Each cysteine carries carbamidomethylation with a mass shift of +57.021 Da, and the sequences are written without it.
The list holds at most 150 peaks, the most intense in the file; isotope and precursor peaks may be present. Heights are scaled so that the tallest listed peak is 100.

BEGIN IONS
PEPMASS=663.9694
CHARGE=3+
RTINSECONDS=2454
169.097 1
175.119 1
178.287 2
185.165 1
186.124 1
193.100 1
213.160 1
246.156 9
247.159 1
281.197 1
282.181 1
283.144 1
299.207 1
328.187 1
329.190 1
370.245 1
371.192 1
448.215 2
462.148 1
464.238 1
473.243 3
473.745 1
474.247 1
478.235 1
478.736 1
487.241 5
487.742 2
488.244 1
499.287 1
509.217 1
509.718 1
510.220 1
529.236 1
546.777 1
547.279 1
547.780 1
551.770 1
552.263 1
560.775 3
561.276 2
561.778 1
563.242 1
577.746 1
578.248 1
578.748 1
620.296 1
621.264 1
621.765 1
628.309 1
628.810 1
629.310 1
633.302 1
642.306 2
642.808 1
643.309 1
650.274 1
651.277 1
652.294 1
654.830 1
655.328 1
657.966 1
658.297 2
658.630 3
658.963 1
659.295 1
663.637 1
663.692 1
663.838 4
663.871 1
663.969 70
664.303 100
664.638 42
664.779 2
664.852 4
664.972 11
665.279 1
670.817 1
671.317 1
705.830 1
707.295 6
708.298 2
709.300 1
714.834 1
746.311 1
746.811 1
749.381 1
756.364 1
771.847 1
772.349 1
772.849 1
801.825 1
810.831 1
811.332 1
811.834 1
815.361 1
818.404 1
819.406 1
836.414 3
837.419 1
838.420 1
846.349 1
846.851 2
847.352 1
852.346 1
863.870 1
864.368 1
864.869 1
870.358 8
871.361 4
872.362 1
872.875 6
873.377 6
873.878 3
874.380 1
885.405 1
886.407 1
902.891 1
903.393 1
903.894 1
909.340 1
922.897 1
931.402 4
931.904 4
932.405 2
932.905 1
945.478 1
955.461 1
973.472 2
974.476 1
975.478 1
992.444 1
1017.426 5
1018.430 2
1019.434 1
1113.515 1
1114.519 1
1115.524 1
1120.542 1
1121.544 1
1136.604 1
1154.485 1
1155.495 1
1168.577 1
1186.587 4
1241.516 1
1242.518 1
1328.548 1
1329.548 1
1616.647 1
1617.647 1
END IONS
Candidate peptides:
- KGLAEYSSHFYGSDSDAR (prob. 99%)
PTMs: none
Monoisotopic mass: 1988.8864 Da
Share of listed intensity explained: 90%
Bond coverage: 17 of 17
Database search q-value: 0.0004
Precursor neutral mass: 1988.886 Da
Order not fixed by the main ion series: none
Fragment annotation: 175.119 y1+, 246.156 y2+, 448.215 y4+, 563.242 y5+, 650.274 y6+, 707.295 y7+, 870.358 y8+, 1017.426 y9+, 509.217 y9++, 1154.485 y10+, 577.746 y10++, 1241.516 y11+, 621.264 y11++, 1328.548 y12+, 746.311 y13++, 810.831 y14++, 846.349 y15++, 902.891 y16++, 931.402 y17++, 186.124 b2+, 299.207 b3+, 370.245 b4+, 499.287 b5+, 749.381 b7+, 836.414 b8+, 973.472 b9+, 487.241 b9++, 1120.542 b10+, 560.775 b10++, 642.306 b11++, 670.817 b12++, 771.847 b14++, 815.361 b15++, 872.875 b16++, 852.346 y8-H2O+, 801.825 y14-H2O++, 922.897 y17-NH3++, 169.097 b2-NH3+, 281.197 b3-H2O+, 282.181 b3-NH3+, 818.404 b8-H2O+, 955.461 b9-H2O+, 478.235 b9-H2O++, 551.770 b10-H2O++, 552.263 b10-NH3++, 633.302 b11-H2O++, 863.870 b16-H2O++, 864.368 b16-NH3++, 945.478 a9+, 657.966 precursor-H2O+++, 658.297 precursor-NH3+++, 663.969 precursor+++, 371.192 int. GLAE, 247.159 y2+ 13C, 478.736 b9-H2O++ 13C, 487.742 b9++ 13C, 488.244 b9++ 13C2, 509.718 y9++ 13C, 510.220 y9++ 13C2, 561.276 b10++ 13C, 561.778 b10++ 13C2, 578.248 y10++ 13C, 578.748 y10++ 13C2, 621.765 y11++ 13C, 642.808 b11++ 13C, 643.309 b11++ 13C2, 651.277 y6+ 13C, 658.630 precursor-NH3+++ 13C, 658.963 precursor-NH3+++ 13C2, 659.295 precursor-NH3+++ 13C3, 664.303 precursor+++ 13C, 664.638 precursor+++ 13C2, 664.972 precursor+++ 13C3, 671.317 b12++ 13C, 708.298 y7+ 13C, 709.300 y7+ 13C2, 746.811 y13++ 13C, 772.349 b14++ 13C, 772.849 b14++ 13C2, 811.332 y14++ 13C, 811.834 y14++ 13C2, 819.406 b8-H2O+ 13C, 837.419 b8+ 13C, 838.420 b8+ 13C2, 846.851 y15++ 13C, 847.352 y15++ 13C2, 864.869 b16-NH3++ 13C, 871.361 y8+ 13C, 872.362 y8+ 13C2, 873.377 b16++ 13C, 873.878 b16++ 13C2, 874.380 b16++ 13C3, 903.393 y16++ 13C, 903.894 y16++ 13C2, 931.904 y17++ 13C, 932.405 y17++ 13C2, 932.905 y17++ 13C3, 974.476 b9+ 13C, 975.478 b9+ 13C2, 1018.430 y9+ 13C, 1019.434 y9+ 13C2, 1121.544 b10+ 13C, 1155.495 y10+ 13C, 1242.518 y11+ 13C, 1329.548 y12+ 13C

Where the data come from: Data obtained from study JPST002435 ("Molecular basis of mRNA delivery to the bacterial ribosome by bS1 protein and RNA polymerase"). Derived from Escherichia coli. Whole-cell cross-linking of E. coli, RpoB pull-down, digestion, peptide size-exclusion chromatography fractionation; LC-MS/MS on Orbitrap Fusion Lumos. The sample: fraction: peptide SEC fraction 11. Protein cleavage by trypsin. MS instrument: Orbitrap Fusion Lumos.